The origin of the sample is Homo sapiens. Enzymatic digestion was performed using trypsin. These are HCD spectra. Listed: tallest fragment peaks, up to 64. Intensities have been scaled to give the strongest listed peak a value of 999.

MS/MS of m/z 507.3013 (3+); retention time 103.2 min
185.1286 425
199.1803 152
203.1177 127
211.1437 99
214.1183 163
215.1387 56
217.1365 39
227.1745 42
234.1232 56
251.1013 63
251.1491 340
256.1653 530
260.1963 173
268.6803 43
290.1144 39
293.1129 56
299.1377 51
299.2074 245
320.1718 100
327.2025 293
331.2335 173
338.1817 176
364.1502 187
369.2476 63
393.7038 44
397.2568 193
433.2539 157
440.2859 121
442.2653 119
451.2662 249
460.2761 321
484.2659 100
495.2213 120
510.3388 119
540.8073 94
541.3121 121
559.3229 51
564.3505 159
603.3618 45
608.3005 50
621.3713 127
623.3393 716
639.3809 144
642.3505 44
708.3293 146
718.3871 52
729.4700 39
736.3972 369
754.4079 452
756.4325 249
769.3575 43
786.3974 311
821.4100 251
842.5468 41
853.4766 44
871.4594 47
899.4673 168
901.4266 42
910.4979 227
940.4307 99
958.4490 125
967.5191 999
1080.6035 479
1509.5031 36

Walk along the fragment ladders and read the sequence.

For the precursor at m/z 507.3013 in charge state 3+, the neutral mass is 1518.882 Da.

The y ladder begins at 19.018 (water plus a proton) and is read from the C-terminus:
y2 260.1963: +241.1785 = a gap that may be K + L/I (this step gives no order)
y3 397.2568: +137.0605 = H
y4 510.3388: +113.0820 = L/I
y5 639.3809: +129.0421 = a mass that would fit E
y6 754.4079: +115.0270 = D
y7 853.4766: +99.0687 = V
y8 910.4979: +57.0213 = G
y9 967.5191: +57.0212 = G
y10 1080.6035: +113.0844 = L/I
Step from the last y ion to MH+: 439.29 = a gap, not read here

b series, read from the N-terminus, starting from a proton (1.007):
b2 185.1286: +184.1213 = a gap that may be A + L/I (this step gives no order)
b3 256.1653: +71.0367 = A
b4 327.2025: +71.0372 = A
b5 440.2859: +113.0834 = L/I

The steps fix <184.1213>AALLGGVD<129.0421>LH<241.1785>, where a mass stands for residues that they leave open. Any L could be I.

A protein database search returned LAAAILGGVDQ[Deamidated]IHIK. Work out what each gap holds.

184.1213 Da is LA, whose residues add up to 184.121.
129.0421 Da is Q[Deamidated], whose residues add up to 129.043.
241.1785 Da is IK, whose residues add up to 241.179.
The peptide's calculated mass is 1518.877 Da.

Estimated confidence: 99%
Labelled peaks:
ion	m/z
y9	967.5191
b3	256.1653
y10	1080.6035
y6	754.4079
b2	185.1286
y6-H2O	736.3972
int. IH	251.1491
b4	327.2025
a4	299.2074
y8	910.4979
y3	397.2568
y2	260.1963
int. AAA	214.1183
int. IL-CO	199.1803
y5	639.3809
b5	440.2859
y10++ 13C	541.3121
int. DQ[Deamidated]IH	495.2213
y4	510.3388
y9++	484.2659
y10++	540.8073
int. AAIL	369.2476
y7	853.4766
int. IL	227.1745